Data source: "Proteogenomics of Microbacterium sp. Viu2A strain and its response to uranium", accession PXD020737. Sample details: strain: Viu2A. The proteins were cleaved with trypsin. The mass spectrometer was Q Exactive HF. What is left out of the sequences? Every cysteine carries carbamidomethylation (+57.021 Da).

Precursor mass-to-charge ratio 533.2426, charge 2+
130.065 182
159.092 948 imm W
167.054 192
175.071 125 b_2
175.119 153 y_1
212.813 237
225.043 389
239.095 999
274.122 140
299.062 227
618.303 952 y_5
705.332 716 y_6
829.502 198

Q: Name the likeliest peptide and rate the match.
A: SSWSPSVCR [99%]

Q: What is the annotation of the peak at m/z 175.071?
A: m/z 175.071 is identified as b_2, representing the first 2 residues (SS), charge 1+.

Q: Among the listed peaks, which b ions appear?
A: b2.

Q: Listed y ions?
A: y1, y5 and y6.